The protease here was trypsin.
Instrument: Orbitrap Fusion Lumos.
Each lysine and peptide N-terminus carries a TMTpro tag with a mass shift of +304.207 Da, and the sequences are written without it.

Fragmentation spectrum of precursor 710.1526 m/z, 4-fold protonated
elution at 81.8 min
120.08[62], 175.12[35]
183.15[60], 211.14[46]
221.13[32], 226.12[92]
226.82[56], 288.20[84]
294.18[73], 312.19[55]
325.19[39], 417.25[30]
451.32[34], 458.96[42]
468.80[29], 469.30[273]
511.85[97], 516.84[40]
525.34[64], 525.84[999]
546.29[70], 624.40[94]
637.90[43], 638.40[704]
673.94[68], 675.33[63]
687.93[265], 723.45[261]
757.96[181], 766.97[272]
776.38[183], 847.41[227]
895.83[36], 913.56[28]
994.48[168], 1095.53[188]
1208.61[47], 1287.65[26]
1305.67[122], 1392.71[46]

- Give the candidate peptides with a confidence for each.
  #1 AEKLPQVASPLTFATEEEIR, probability 99%

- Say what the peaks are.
  120.08 imm(F), 175.12 y1, 183.15 internal LP-CO, 211.14 internal LP, 226.12 internal PQ, 288.20 y2, 294.18 internal PLT-H2O, 312.19 internal PLT, 325.19 internal PQV, 417.25 y3, 469.30 b3++, 516.84 b4-H2O++, 525.84 b4++, 546.29 y4, 638.40 b6++, 675.33 y5, 687.93 b7++, 723.45 b8++, 757.96 b9-H2O++, 766.97 b9++, 776.38 y6, 847.41 y7, 913.56 b12-H2O++, 994.48 y8, 1095.53 y9, 1208.61 y10, 1287.65 y11-H2O, 1305.67 y11, 1392.71 y12